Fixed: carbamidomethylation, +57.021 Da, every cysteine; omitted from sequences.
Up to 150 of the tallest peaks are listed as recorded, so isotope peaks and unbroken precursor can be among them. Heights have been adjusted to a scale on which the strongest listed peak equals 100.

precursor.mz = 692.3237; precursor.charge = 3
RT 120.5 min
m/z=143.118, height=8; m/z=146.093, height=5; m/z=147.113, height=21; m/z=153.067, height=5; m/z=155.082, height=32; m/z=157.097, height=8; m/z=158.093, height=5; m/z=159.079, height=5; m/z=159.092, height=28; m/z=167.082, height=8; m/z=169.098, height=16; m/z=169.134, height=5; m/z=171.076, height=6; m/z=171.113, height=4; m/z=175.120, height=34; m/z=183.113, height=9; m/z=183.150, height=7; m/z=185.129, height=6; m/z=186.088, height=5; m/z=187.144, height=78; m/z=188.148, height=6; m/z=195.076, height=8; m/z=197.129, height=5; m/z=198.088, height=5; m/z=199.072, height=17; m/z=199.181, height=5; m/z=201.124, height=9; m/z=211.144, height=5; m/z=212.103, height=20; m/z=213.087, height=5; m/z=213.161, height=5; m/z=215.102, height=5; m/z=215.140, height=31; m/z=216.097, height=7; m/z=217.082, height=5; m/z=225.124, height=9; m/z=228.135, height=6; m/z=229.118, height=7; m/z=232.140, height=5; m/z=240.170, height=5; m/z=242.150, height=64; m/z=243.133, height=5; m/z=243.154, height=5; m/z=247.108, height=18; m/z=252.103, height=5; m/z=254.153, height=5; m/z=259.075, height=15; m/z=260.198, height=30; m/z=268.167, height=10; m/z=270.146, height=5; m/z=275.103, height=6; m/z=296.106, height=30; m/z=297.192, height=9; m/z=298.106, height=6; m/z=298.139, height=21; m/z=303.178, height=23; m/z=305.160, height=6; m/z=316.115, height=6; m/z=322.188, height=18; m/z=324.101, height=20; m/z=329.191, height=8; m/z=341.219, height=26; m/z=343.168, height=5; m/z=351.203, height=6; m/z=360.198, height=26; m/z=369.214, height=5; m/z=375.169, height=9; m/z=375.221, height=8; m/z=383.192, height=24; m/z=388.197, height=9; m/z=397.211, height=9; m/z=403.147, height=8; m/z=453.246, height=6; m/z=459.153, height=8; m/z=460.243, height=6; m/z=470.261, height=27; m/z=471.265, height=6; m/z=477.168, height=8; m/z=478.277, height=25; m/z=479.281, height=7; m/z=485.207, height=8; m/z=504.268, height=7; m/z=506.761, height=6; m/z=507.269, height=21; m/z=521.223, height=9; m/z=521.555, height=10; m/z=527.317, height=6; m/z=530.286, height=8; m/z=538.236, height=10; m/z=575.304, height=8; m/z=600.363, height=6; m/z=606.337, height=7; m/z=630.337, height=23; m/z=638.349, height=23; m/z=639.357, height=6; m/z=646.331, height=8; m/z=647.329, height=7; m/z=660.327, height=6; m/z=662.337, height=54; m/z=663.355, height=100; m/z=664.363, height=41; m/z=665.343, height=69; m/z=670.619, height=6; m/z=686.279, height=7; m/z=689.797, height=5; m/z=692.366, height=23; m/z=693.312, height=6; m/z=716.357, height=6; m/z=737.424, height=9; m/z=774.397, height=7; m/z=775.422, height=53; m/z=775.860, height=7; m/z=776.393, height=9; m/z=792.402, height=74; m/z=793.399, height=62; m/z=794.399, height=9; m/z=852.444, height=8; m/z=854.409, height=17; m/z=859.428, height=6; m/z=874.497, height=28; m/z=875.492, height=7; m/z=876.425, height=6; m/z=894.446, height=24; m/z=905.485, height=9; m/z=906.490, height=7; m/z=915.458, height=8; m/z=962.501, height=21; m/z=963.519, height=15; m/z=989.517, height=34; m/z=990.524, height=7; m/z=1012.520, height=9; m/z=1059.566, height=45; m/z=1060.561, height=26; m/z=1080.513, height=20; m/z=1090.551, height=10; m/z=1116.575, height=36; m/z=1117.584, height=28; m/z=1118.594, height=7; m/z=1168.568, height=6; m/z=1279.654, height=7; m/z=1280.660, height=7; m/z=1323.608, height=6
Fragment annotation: 175.120 y1, 232.140 y2, 303.178 y3, 360.198 y4, 507.269 y5, 665.343 y7, 894.446 y9, 1080.513 y11, 1323.608 y13, 215.140 b2, 375.169 b3, 538.236 b4, 158.093 y1-NH3, 343.168 y4-NH3, 388.197 y8-H2O^2, 876.425 y9-H2O, 197.129 b2-H2O, 187.144 a2, 186.088 int(GAG), 159.092 Imm-W, 188.148 a2+i
Best hit: TICYITGWGETQGTFGAGR (99%)
Mods: only the fixed ones
Theoretical neutral mass: 2073.9578 Da
Bond coverage: 12 of 18
Taxon: Mus musculus
Neutral mass: 2073.949 Da
Stretches of unproven order: T1-I2, I5-T6, G7-W8, G9-E10, T11-Q12, G13-T14

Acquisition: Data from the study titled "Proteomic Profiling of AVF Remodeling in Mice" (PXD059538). The sample analysed here came from Mus musculus. Digestion protease: trypsin. Source instrument: Q Exactive HF.